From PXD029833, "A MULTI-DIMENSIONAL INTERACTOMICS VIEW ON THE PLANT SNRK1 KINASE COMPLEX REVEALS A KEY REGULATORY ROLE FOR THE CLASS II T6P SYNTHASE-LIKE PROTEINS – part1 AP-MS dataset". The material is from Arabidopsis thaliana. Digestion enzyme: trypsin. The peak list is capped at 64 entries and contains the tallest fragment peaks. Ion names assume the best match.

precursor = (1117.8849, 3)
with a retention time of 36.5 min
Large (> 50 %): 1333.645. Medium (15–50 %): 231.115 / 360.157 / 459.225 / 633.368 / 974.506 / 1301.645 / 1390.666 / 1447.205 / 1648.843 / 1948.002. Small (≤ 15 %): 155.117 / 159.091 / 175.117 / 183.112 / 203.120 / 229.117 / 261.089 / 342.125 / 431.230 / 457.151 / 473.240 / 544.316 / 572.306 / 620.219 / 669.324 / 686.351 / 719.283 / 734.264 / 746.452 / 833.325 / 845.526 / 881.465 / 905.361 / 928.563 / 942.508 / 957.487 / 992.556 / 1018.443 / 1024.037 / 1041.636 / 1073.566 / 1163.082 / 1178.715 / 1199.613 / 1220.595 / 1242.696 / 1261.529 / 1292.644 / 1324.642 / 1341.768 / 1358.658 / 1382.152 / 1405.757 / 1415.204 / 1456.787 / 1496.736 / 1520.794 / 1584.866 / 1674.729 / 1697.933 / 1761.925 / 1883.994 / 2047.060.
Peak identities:
imm. W	159.091
y1	175.117
a2	203.120
internal EV	229.117
b2	231.115
internal ME	261.089
internal PED	342.125
b3	360.157
a4	431.230
internal PEDD	457.151
b4	459.225
internal MEVI	473.240
y9-H2O++	544.316
b5	572.306
internal PEDDY	620.219
y5	633.368
b6-NH3	669.324
b6	686.351
internal PEDDYV	719.283
y6	746.452
y7	845.526
y14++	881.465
y15-CH4SO++	942.508
y15++	974.506
y8	992.556
y16++	1024.037
y9-CH4SO	1041.636
y18++	1163.082
y19++	1220.595
y10	1242.696
y21-CH4SO++	1301.645
y21-H2O++	1324.642
y21++	1333.645
y11-CH4SO	1341.768
y22-CH4SO++	1358.658
y22-NH3++	1382.152
y22++	1390.666
y11	1405.757
y23-CH4SO++	1415.204
y23++	1447.205
y12-CH4SO	1456.787
y24++	1496.736
y12	1520.794
y13	1648.843
y14-CH4SO	1697.933
y14	1761.925
y15-CH4SO	1883.994
y15	1948.002
y16	2047.060
ID: VMEVINPEDDYVWIQDYHLM[+15.9949]VLPTFLR
Estimated confidence: firm, 99%
Close rivals: nothing close
PTMs: oxidation on M20
Elemental formula: C155H231N35O44S2
Mass error: -0.8 ppm
Share of listed intensity explained: 91%
Neutral mass: 3350.633 Da